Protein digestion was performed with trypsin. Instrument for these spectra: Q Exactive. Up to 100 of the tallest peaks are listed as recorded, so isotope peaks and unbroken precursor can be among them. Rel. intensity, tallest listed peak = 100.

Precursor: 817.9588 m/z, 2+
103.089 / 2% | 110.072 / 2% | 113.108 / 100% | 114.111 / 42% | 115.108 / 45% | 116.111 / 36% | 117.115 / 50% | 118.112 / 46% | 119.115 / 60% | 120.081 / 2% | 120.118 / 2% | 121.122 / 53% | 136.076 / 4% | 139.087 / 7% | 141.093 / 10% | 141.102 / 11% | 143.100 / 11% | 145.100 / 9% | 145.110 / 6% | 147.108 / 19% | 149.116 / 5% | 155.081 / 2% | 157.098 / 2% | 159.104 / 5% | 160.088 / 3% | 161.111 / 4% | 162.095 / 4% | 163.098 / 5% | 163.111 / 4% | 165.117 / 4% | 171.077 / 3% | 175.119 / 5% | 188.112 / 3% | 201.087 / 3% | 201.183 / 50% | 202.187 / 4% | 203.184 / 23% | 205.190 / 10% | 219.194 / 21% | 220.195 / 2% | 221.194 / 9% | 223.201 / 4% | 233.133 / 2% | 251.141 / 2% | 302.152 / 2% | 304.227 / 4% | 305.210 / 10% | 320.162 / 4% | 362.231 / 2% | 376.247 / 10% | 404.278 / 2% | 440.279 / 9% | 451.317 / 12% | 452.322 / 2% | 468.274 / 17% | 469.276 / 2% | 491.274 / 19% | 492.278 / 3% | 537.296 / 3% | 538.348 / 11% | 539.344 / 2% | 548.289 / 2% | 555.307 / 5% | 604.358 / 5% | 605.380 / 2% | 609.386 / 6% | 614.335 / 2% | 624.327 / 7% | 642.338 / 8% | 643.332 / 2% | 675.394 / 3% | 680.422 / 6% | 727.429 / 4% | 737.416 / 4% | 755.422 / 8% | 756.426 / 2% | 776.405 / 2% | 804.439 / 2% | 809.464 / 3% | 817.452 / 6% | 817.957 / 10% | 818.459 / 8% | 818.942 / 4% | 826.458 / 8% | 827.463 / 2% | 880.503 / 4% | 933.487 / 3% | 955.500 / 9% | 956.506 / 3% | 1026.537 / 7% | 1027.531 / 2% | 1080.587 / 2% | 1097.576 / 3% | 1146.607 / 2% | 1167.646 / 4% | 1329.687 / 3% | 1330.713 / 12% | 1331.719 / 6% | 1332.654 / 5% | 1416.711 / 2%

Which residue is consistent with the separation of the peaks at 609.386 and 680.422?
The gap comes to 71.036. The residue that fits is alanine (A), residue mass 71.037.

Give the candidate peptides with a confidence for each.
[iTRAQ8plex]-YSSLAEAASK[iTRAQ8plex]
Match probability: 0.99
Next best: none

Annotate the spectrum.
113.108 is reporter ion, 119.115 is reporter ion, 121.122 is reporter ion, 117.115 is reporter ion, 118.112 is reporter ion, 115.108 is reporter ion, 114.111 is reporter ion, 116.111 is reporter ion, 468.274 is b1, 451.317 is y1, 538.348 is y2, 817.957 is precursor++, 305.210 is tag ion, 440.279 is a1, 955.500 is b6, 755.422 is b4, 818.459 is precursor++ isotope, 642.338 is b3, 826.458 is b5, 1026.537 is b7, 624.327 is b3-H2O, 680.422 is y4, 609.386 is y3, 555.307 is b2, 880.503 is y6, 136.076 is imm(Y), 1167.646 is y9, 737.416 is b4-H2O, 727.429 is a4, 809.464 is y5, 537.296 is b2-H2O, 1097.576 is b8, 956.506 is b6 isotope, 469.276 is b1 isotope, 120.118 is reporter ion, 827.463 is b5 isotope, 756.426 is b4 isotope, 452.322 is y1 isotope

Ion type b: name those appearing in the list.
b1, b2, b3, b4, b5, b6, b7 and b8.